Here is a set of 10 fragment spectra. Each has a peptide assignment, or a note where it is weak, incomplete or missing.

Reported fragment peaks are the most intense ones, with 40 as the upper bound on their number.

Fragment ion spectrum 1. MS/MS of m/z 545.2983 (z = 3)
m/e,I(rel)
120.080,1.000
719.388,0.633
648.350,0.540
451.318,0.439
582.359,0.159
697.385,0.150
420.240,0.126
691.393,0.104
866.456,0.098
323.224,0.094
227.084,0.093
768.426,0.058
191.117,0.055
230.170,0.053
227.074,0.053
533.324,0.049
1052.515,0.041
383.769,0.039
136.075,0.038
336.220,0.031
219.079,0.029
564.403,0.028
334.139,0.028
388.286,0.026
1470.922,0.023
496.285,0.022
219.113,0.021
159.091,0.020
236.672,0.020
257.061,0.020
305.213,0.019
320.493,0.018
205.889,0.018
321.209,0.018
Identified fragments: y(1) +K[TMTpro] 451.32; y(2) +M 582.36; y(3) +D 697.39; y(4) +A 768.43; b(1) +[TMTpro]-D 420.24; b(2) +I 533.32; b(3) +D 648.35; b(4) +A 719.39; b(5) +F 866.46; b(7) +AD 1052.52; a(4) 691.39; AF-CO internal 191.12; AF internal 219.11; DAF internal 334.14; imm(F) 120.08; tag ion 305.21
Ranked matches:
- [TMTpro]-DIDAFADMK[TMTpro], very high, 99%
Monoisotopic mass: 1632.8678 Da
Matched intensity: 85%
Order not fixed by the main ion series: none

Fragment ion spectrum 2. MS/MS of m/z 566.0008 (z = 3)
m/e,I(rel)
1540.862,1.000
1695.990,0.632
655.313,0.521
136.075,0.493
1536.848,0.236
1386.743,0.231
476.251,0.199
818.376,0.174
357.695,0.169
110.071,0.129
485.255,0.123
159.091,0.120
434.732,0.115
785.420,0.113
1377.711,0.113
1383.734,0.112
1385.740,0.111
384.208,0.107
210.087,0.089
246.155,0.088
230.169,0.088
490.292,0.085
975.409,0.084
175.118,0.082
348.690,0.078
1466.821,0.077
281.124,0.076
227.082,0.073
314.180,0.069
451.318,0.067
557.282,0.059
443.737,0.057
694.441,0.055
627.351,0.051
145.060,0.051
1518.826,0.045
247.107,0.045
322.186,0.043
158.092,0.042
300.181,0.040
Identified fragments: y(1) +K[TMTpro] 451.32; y(4) +TAA 694.44; precursor 1695.99
Ranked matches:
- [TMTpro]-SDRPELTAAK[TMTpro], low, 60%

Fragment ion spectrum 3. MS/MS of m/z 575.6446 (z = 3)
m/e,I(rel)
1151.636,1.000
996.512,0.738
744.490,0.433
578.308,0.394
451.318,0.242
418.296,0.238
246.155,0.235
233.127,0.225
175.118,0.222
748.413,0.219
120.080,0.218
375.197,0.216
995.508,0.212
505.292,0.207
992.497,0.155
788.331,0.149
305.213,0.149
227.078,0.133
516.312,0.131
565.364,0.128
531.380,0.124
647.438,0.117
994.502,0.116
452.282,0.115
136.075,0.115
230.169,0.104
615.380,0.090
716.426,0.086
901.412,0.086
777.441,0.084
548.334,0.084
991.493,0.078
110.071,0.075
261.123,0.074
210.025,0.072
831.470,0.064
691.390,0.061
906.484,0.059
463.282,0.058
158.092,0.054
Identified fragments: y(1) +R 175.12; y(4) +LVE 516.31; y(5) +V 615.38; y(6) +T 716.43; b(2) +[TMTpro]-SA 463.28; b(3) +D 578.31; b(4) +L 691.39; b(5) +G 748.41; y(1)-NH3 158.09; tag ion 305.21
Ranked matches:
- [TMTpro]-SADLGM[Oxidation]NTVLVER, very high, 99%
Monoisotopic mass: 1723.9099 Da
Matched intensity: 20%
Order not fixed by the main ion series: S1-A2, M6-N7, L10-E12

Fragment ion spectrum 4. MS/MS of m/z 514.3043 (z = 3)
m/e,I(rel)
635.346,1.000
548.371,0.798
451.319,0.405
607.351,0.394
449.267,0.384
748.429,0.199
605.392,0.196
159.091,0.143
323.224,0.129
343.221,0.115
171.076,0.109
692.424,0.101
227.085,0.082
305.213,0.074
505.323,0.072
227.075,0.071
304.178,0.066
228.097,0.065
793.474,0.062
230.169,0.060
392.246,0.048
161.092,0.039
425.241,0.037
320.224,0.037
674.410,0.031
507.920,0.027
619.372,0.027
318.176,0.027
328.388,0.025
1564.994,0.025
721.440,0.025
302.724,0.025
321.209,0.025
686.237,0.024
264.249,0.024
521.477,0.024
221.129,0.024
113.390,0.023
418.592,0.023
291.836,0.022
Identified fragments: y(1) +K[TMTpro] 451.32; y(2) +P 548.37; y(3) +G 605.39; y(4) +S 692.42; y(5) +T 793.47; b(1) +[TMTpro]-S 392.25; b(2) +G 449.27; b(3) +W 635.35; b(4) +I 748.43; y(4)-H2O 674.41; a(3) 607.35; imm(W) 159.09; tag ion 305.21
Ranked matches:
- [TMTpro]-SGWITSGPK[TMTpro], very high, 99%
Monoisotopic mass: 1539.8906 Da
Matched intensity: 75%
Order not fixed by the main ion series: none

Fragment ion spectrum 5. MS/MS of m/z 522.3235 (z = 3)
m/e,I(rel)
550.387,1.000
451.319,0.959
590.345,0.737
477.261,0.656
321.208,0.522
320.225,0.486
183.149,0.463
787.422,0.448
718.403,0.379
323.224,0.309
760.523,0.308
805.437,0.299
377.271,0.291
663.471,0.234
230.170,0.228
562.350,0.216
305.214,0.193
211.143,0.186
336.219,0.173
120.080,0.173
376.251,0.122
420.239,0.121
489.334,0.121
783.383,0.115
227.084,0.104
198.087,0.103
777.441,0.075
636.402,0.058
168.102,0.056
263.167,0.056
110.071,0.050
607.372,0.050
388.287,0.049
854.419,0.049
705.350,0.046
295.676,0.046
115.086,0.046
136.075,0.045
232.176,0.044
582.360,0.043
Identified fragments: y(1) +K[TMTpro] 451.32; y(2) +V 550.39; y(3) +I 663.47; y(4) +P 760.52; b(1) +[TMTpro]-D 420.24; b(2) +G 477.26; b(3) +L 590.35; b(4) +Q 718.40; b(5) +S 805.44; b(5)-H2O 787.42; a(3) 562.35; a(5) 777.44; PI-CO internal 183.15; PI internal 211.14; tag ion 305.21
Ranked matches:
- [TMTpro]-DGLQSPIVK[TMTpro], very high, 99%
Monoisotopic mass: 1563.9481 Da
Matched intensity: 65%
Order not fixed by the main ion series: none

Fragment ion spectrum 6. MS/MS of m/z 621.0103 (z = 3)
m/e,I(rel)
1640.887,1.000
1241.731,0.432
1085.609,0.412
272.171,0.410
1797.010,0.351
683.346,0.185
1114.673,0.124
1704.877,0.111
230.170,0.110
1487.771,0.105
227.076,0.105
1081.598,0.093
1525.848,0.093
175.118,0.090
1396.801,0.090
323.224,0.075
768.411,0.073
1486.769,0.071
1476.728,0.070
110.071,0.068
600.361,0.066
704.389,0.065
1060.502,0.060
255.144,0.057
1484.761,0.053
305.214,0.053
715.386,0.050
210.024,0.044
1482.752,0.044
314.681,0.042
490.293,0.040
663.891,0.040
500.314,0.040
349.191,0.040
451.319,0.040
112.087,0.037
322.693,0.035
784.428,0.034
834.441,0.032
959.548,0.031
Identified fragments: y(1) +R 175.12; y(2) +P 272.17; b(4) 1114.67; y(2)-NH3 255.14; y(6)-CH4SO 683.35; y(9)-CH4SO 1060.50; b(7)-CH4SO 1396.80; b(8)-CH4SO 1525.85; imm(R-NH3) 112.09; tag ion 305.21
Ranked matches:
- [TMTpro]-K[TMTpro]VYDQM[Oxidation]AEPR, high, 90%
Monoisotopic mass: 1860.0061 Da
Matched intensity: 24%
Order not fixed by the main ion series: K1-D4, Q5-E8

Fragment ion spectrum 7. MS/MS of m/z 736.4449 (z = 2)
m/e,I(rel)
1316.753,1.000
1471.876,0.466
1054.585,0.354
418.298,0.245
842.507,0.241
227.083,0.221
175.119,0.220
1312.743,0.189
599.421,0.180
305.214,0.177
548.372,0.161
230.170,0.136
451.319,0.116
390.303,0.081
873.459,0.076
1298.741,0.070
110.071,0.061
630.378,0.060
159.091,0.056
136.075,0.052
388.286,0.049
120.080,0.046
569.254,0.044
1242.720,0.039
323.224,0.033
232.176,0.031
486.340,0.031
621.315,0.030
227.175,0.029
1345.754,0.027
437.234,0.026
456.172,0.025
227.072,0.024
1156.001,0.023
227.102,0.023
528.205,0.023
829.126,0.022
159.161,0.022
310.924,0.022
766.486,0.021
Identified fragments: y(1) +R 175.12; y(4) +LVV 486.34; y(5) +I 599.42; y(7) +QD 842.51; y(9) +PD 1054.59; b(1) +[TMTpro]-L 418.30; b(3) +PD 630.38; b(5) +QD 873.46; a(1) 390.30; precursor 1471.88; PDQD internal 456.17; PDQDI internal 569.25; tag ion 305.21
Ranked matches:
- [TMTpro]-LPDQDILVVR, very high, 98%
Monoisotopic mass: 1470.8731 Da
Matched intensity: 46%
Order not fixed by the main ion series: P2-D3, Q4-D5, L7-V9

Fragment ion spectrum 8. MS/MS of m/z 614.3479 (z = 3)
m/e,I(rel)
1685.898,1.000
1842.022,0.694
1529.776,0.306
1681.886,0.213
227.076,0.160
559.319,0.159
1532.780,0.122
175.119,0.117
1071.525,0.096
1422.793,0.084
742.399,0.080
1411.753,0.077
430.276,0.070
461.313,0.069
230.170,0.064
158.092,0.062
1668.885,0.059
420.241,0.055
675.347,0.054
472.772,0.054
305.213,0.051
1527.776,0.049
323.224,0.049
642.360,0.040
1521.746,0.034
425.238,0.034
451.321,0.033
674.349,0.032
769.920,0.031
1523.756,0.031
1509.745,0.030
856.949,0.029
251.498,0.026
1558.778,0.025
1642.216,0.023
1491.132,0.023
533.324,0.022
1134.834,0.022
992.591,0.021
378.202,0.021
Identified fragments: y(1) +R 175.12; y(4) +AAL 430.28; y(5) +E 559.32; y(6) +D 674.35; b(1) +[TMTpro]-D 420.24; b(2) +L 533.32; b(7) 1411.75; y(1)-NH3 158.09; tag ion 305.21
Ranked matches:
- [TMTpro]-DLSK[TMTpro]DDEAALR, high, 90%
Monoisotopic mass: 1840.0187 Da
Matched intensity: 15%
Order not fixed by the main ion series: S3-D5, A8-L10

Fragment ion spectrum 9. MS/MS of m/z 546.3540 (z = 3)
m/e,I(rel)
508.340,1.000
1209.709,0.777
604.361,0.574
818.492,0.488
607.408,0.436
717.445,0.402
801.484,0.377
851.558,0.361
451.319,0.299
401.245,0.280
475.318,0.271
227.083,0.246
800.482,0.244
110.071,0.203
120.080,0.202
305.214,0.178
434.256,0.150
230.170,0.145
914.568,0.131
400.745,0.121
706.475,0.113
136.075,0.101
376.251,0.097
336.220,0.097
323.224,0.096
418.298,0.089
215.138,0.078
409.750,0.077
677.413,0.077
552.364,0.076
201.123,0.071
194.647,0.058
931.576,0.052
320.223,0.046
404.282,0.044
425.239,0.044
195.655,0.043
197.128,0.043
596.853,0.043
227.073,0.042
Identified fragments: y(1) +K[TMTpro] 451.32; y(2) +G 508.34; y(3) +V 607.41; y(4) +V 706.48; b(1) +[TMTpro]-A 376.25; b(2) +V 475.32; b(3) +E 604.36; b(4) +L 717.45; b(5) +T 818.49; b(6) +I 931.58; b(5)-H2O 800.48; LT-H2O internal 197.13; LT internal 215.14; tag ion 305.21
Ranked matches:
- [TMTpro]-AVELTIVVGK[TMTpro], very high, 99%
Monoisotopic mass: 1636.0420 Da
Matched intensity: 52%
Order not fixed by the main ion series: none

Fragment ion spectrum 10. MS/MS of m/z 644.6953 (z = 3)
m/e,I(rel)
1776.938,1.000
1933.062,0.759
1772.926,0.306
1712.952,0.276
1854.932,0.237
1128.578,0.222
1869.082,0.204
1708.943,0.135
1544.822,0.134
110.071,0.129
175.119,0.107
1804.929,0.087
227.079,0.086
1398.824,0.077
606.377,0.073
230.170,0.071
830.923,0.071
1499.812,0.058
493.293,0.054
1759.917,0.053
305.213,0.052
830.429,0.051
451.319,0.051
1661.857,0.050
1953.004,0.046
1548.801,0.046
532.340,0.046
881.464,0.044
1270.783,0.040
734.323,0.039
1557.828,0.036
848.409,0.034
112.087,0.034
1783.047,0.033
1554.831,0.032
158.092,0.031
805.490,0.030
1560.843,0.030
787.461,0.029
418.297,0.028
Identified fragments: y(1) +R 175.12; y(6) 734.32; y(10) 1128.58; b(10) 1398.82; y(1)-NH3 158.09; b(4)-NH3 787.46; imm(R-NH3) 112.09; tag ion 305.21
Ranked matches:
- [TMTpro]-ETLRPALLAEC[Carbamidomethyl]QAR, high, 90%
Monoisotopic mass: 1931.0583 Da
Matched intensity: 12%
Order not fixed by the main ion series: E1-R4, P5-L8, A9-E10, C11-A13

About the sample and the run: Digestion enzyme: trypsin. MS used: Orbitrap Exploris 480. Fragment peaks have been charge-reduced to 1+ wherever their charge could be determined.